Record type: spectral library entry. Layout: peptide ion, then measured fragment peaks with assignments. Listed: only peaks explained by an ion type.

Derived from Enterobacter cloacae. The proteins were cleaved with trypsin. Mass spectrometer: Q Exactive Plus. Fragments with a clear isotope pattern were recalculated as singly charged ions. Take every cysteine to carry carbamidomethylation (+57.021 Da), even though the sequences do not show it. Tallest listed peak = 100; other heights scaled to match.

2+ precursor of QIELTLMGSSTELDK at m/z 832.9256
* 129.103/14.0 y1-H2O
* 130.086/8.5 y1-NH3
* 147.113/13.7 y1
* 187.144/6.3 internal LT-CO
* 197.129/36.0 internal LT-H2O
* 214.155/56.4 a2
* 215.139/12.2 internal LT
* 224.139/15.5 b2-H2O
* 225.124/15.2 b2-NH3
* 242.150/22.6 b2
* 243.134/9.2 internal IE
* 262.140/10.5 y2
* 343.201/5.2 a3
* 353.183/22.9 b3-H2O
* 354.166/21.0 b3-NH3
* 371.193/31.5 b3
* 375.226/10.2 y3
* 466.268/9.6 b4-H2O
* 504.270/6.1 y4
* 567.315/11.3 b5-H2O
* 568.300/22.3 b5-NH3
* 605.319/9.8 y5
* 680.397/11.0 b6-H2O
* 692.346/12.7 y6
* 779.384/9.1 y7
* 836.402/100.0 y8
* 967.440/93.9 y9
* 1080.526/65.9 y10
* 1181.572/73.2 y11
* 1294.661/34.7 y12
* 1405.701/5.6 y13-H2O
* 1423.700/46.0 y13
Confidence in the match: almost certain, 99%

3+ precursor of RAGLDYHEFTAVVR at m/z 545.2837
* 120.081/7.5 immonium F
* 136.076/22.4 immonium Y
* 158.092/4.8 y1-NH3
* 175.119/28.1 y1
* 257.162/4.9 y2-NH3
* 267.109/4.8 internal HE
* 273.135/3.3 internal YH-CO
* 301.130/16.9 internal YH
* 373.257/3.3 y3
* 430.175/5.1 internal YHE
* 444.294/9.4 y4
* 496.253/7.2 b5-NH3
* 513.279/100.0 b5
* 552.291/3.7 y9-H2O^2
* 648.352/8.8 a6
* 676.343/74.8 b6
* 692.411/64.6 y6
* 785.408/18.3 a7
* 803.442/9.1 y7-H2O
* 813.402/49.3 b7
* 821.453/84.3 y7
* 942.444/39.1 b8
* 958.513/32.3 y8
* 1121.580/18.9 y9
* 1172.551/13.6 b10-H2O
* 1243.596/6.8 b11-H2O
Confidence in the match: almost certain, 99%

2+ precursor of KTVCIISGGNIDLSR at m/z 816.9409
* 133.042/1.6 immonium C(cam)
* 175.119/3.9 y1
* 212.139/1.8 b2-H2O
* 230.149/2.0 b2
* 246.126/1.6 internal CI-CO
* 260.107/3.6 internal VC
* 262.151/1.8 y2
* 274.122/3.0 internal CI
* 311.209/2.2 b3-H2O
* 329.218/3.5 b3
* 361.154/3.3 internal TVC
* 373.191/3.1 internal VCI
* 375.235/11.5 y3
* 474.241/1.9 internal TVCI
* 489.247/1.9 b4
* 490.261/2.4 y4
* 574.340/5.8 a5
* 584.323/1.3 b5-H2O
* 602.336/10.1 b5
* 687.423/1.9 a6
* 715.419/7.6 b6
* 774.411/3.7 y7
* 802.450/2.6 b7
* 831.433/18.3 y8
* 901.447/1.1 y9-NH3
* 918.465/45.4 y9
* 1031.550/47.2 y10
* 1144.632/20.2 y11
* 1258.645/3.2 b12
* 1304.665/26.3 y12
* 1403.735/13.9 y13
* 1486.762/1.4 y14-H2O
* 1504.781/12.6 y14
* 1632.878/100.0 precursor
Confidence in the match: almost certain, 99%